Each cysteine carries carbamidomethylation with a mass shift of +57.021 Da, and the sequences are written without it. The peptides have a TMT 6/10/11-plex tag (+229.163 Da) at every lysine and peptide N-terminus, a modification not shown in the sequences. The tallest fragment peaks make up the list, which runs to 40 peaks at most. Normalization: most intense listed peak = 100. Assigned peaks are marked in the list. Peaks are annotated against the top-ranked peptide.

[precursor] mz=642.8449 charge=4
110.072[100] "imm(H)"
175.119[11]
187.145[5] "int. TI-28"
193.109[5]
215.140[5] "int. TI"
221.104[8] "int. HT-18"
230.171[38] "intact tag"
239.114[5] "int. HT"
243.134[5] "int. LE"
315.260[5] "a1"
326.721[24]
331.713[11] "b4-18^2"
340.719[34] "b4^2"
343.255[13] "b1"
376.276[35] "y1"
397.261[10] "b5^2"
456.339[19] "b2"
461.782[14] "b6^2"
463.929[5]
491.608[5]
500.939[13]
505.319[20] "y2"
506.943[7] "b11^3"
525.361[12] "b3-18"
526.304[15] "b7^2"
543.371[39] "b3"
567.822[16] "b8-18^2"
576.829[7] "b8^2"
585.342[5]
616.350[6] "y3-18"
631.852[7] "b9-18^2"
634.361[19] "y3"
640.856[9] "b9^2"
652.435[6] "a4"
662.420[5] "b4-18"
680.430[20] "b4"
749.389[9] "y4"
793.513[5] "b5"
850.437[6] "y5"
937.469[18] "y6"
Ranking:
* LLSHLEETQHTISTDEEK - very strong, 99%
Modified residues: only the fixed ones | Molecular formula: C105[13C]8H184N26[15N]2O39 | Theoretical neutral mass: 2567.3485 Da | Bonds covered: 16 of 17 | Species: Mus musculus | Measured neutral mass: 2567.350 Da

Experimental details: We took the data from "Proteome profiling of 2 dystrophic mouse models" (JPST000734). Derived from Mus musculus. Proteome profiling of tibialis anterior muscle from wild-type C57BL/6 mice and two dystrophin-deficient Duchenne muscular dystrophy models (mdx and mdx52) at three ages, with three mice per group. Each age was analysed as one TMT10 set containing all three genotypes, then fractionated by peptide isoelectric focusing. Sample conditions: strain: C57BL/6 background; material: tibialis anterior muscle; health: mixed: healthy and Duchenne muscular dystrophy models; time: 16 weeks of age; multiplexed genotypes: wild type, mdx, mdx52 (3 mice each); fraction: IEF fraction 56. Protease for the digest: trypsin. Instrument: Q Exactive (fragmentation by HCD).